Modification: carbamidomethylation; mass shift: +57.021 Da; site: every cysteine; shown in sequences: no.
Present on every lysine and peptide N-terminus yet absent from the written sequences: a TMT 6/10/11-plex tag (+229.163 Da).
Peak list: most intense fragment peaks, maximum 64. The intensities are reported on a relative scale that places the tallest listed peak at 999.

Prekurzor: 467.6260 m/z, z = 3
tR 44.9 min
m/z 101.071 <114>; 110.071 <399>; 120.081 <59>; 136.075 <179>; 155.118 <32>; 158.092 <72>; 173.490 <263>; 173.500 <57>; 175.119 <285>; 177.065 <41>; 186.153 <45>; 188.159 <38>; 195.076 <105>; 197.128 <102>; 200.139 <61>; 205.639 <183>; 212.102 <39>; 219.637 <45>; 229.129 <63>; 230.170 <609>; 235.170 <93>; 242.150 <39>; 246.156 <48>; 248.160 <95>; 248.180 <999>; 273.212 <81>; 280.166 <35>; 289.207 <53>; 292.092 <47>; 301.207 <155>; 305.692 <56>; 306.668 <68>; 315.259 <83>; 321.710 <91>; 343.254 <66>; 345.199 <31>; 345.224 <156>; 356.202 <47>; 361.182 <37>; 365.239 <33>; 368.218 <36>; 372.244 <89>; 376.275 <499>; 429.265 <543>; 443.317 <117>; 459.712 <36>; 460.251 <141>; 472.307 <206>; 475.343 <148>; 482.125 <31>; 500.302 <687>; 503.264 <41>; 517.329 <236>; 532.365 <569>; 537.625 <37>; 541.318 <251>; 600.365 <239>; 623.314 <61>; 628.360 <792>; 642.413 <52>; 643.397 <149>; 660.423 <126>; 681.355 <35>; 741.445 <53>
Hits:
- AAGAQIQGVK (confidence 99%)
Chemical formula: C56[13C]8H111N15[15N]2O17 | Error: +0.6 ppm | Bond coverage: 9 of 9 | Observed mass: 1399.856 Da
Peak annotations: 628.360 (b5), 500.302 (b4), 230.170 (tag ion), 532.365 (y3), 429.265 (b3), 376.275 (y1), 600.365 (a5), 472.307 (a4), 301.207 (b1), 643.397 (y4-17), 475.343 (y2), 660.423 (y4), 101.071 (imm(Q)), 372.244 (b2), 273.212 (a1), 741.445 (b6), 642.413 (y4-18)

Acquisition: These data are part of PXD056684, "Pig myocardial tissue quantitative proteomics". The sample material stems from Sus scrofa domesticus. Sample details: strain: Large White; material: myocardial tissue. Peptides were generated by digestion with trypsin. The measurements used Orbitrap Fusion as the mass spectrometer and HCD for fragmentation.